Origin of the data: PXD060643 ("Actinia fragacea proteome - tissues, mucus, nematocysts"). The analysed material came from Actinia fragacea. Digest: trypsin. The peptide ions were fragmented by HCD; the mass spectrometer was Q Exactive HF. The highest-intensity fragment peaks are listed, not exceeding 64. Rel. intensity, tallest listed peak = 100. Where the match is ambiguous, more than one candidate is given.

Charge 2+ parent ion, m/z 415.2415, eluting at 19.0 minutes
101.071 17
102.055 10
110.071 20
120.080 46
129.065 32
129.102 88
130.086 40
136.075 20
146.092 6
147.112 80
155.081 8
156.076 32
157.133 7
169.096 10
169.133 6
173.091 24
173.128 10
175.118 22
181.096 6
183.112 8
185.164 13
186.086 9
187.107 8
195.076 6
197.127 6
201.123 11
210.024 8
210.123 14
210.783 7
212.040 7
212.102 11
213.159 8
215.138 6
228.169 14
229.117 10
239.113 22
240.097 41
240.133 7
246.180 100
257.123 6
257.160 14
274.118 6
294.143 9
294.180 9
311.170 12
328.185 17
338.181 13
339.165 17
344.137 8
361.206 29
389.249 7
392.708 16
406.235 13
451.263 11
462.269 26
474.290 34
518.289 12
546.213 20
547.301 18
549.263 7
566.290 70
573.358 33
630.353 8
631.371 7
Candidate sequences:
#1 QQVLDVK (prob. 0.99)
PTMs: none
Theoretical neutral mass: 828.4705 Da
Share of listed intensity explained: 56%
Source protein: CAP-Gly domain-containing linker protein 1-like (LOC116296118, A0A6P8I5A1)
Residues: 1262-1268
Precursor neutral mass: 828.468 Da
Order not fixed by the main ion series: none
Explained peaks:
101.071 17 a1
102.055 10 n/a
110.071 20 n/a
120.080 46 n/a
129.065 32 n/a
129.102 88 y1-H2O
130.086 40 y1-NH3
136.075 20 n/a
146.092 6 n/a
147.112 80 y1
155.081 8 n/a
156.076 32 n/a
157.133 7 n/a
169.096 10 n/a
169.133 6 n/a
173.091 24 n/a
173.128 10 n/a
175.118 22 n/a
181.096 6 n/a
183.112 8 n/a
185.164 13 int VL-CO
186.086 9 n/a
187.107 8 n/a
195.076 6 n/a
197.127 6 n/a
201.123 11 int LD-CO
210.024 8 n/a
210.123 14 n/a
210.783 7 n/a
212.040 7 n/a
212.102 11 n/a
213.159 8 int VL
215.138 6 n/a
228.169 14 y2-H2O
229.117 10 int LD
239.113 22 b2-H2O
240.097 41 b2-NH3
240.133 7 n/a
246.180 100 y2
257.123 6 b2
257.160 14 n/a
274.118 6 n/a
294.143 9 n/a
294.180 9 n/a
311.170 12 n/a
328.185 17 int VLD
338.181 13 b3-H2O
339.165 17 b3-NH3
344.137 8 n/a
361.206 29 y3
389.249 7 n/a
392.708 16 n/a
406.235 13 prec-H2O 2+
451.263 11 b4-H2O
462.269 26 n/a
474.290 34 y4
518.289 12 n/a
546.213 20 n/a
547.301 18 n/a
549.263 7 n/a
566.290 70 b5-H2O
573.358 33 y5
630.353 8 n/a
631.371 7 n/a